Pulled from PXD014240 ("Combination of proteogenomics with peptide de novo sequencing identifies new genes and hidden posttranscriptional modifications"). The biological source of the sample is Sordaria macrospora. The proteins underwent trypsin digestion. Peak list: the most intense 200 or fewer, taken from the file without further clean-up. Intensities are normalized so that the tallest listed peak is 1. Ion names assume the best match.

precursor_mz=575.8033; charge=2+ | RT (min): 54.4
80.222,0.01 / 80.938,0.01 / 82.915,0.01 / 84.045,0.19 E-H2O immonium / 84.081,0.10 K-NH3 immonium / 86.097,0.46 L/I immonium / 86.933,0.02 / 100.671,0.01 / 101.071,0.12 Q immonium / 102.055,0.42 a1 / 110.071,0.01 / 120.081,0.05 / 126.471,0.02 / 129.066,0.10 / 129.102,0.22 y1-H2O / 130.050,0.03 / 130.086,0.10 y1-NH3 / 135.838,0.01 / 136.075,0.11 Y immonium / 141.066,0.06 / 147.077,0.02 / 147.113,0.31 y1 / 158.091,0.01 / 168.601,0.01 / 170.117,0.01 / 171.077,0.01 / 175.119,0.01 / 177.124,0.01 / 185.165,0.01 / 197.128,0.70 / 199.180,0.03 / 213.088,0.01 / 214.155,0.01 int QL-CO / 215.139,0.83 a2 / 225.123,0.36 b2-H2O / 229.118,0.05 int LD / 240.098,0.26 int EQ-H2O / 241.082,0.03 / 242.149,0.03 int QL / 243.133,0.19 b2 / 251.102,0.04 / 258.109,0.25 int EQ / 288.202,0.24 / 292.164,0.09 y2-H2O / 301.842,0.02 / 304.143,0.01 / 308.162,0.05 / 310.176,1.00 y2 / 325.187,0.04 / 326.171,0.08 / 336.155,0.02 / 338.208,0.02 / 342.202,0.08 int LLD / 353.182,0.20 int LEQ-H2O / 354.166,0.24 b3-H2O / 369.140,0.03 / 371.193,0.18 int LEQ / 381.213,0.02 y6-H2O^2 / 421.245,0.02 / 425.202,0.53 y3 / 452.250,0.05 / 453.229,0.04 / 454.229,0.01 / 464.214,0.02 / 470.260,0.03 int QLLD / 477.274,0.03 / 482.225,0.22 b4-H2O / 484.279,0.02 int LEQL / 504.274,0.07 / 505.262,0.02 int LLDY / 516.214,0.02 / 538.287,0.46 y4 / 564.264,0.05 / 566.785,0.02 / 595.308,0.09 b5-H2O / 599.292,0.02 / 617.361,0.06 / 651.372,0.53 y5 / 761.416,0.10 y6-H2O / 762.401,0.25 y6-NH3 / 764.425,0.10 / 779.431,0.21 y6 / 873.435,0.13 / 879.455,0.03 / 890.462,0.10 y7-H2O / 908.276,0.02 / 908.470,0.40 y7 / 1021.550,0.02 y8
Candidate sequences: {"ELEQLLDYK": "almost certain"}
Mods: none; Chemical formula: C52H83N11O18; Monoisotopic mass: 1149.5918 Da; Intensity explained: 78%; Bonds covered: 8 of 8; Protein match: Endocytosis protein 3 (SMACR_01000, A0A8S8ZLS1); Position in protein: 326-334; Organism: Sordaria macrospora; Observed mass: 1149.592 Da